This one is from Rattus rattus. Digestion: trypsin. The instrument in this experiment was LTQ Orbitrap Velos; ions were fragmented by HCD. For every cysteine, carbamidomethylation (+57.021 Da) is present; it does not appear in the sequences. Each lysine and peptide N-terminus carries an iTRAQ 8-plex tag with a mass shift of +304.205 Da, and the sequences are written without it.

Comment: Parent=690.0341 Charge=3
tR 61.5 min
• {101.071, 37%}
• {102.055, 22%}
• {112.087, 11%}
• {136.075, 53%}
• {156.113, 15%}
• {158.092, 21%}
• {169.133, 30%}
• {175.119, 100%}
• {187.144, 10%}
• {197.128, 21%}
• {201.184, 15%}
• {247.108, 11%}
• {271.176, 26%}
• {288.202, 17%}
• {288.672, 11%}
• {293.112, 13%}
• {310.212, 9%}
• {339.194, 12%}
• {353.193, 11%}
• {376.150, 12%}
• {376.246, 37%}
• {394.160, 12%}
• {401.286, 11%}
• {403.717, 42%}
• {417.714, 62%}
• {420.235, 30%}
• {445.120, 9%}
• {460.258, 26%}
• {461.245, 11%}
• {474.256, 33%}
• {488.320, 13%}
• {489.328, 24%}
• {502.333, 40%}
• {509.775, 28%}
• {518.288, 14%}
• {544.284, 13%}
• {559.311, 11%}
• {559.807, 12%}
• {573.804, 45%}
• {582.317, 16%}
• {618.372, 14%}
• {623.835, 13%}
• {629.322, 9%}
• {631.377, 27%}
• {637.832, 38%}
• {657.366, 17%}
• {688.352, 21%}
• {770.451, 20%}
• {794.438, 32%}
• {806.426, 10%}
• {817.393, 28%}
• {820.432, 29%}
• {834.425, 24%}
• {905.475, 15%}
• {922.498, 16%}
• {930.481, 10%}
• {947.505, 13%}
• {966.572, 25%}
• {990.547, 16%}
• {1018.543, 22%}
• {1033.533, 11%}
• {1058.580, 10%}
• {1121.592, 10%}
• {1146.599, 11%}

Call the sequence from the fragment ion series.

Given a precursor m/z of 690.0341 and a charge of 3+, the neutral mass equals 2067.080 Da.

In the y series, reading runs from the C-terminus and begins at water plus a proton (19.018):
y1 175.119: +156.101 = R
y2 288.202: +113.083 = L/I
y3 401.286: +113.084 = L/I
y4 502.333: +101.047 = T
y5 631.377: +129.044 = E
y6 794.438: +163.061 = Y
y7 922.498: +128.060 = Q
y9 1121.592: +199.094 = maybe A + Q; order not shown
Taking the last y ion from MH+ leaves 946.50 = a gap, left open

b series, N-terminal residue first, counted from a proton (1.007):
b1 420.235: +419.228 = D with the terminal +304.21
b? 834.425: +414.190 = a gap, left open
b? 947.505: +113.080 = L/I
b? 1018.543: +71.038 = A
b? 1146.599: +128.056 = Q

Together the steps give D[gap 414.190]LAQQYETLLR, with each open stretch written as its mass. Each L may be isoleucine.

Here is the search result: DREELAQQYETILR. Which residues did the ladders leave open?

Gap 414.190 -> REE (414.186)
Its calculated mass is 2067.090 Da, and the precursor gives 2067.080.

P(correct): 0.99
Peak annotations: 101.071: Q immonium | 102.055: E immonium | 112.087: R-NH3 immonium | 136.075: Y immonium | 158.092: y(1)-NH3+ | 175.119: y(1)+ | 271.176: y(2)-NH3+ | 288.202: y(2)+ | 288.672: b(2)++ | 293.112: int YE | 353.193: b(3)++ | 376.150: int YET-H2O | 394.160: int YET | 401.286: y(3)+ | 417.714: b(4)++ | 420.235: b(1)+ | 474.256: b(5)++ | 502.333: y(4)+ | 509.775: b(6)++ | 559.311: b(2)-NH3+ | 573.804: b(7)++ | 629.322: b(8)-NH3++ | 631.377: y(5)+ | 637.832: b(8)++ | 688.352: b(3)-NH3+ | 794.438: y(6)+ | 806.426: a(4)+ | 817.393: b(4)-NH3+ | 834.425: b(4)+ | 905.475: y(7)-NH3+ | 922.498: y(7)+ | 930.481: b(5)-NH3+ | 947.505: b(5)+ | 990.547: a(6)+ | 1018.543: b(6)+ | 1033.533: y(8)-NH3+ | 1121.592: y(9)+ | 1146.599: b(7)+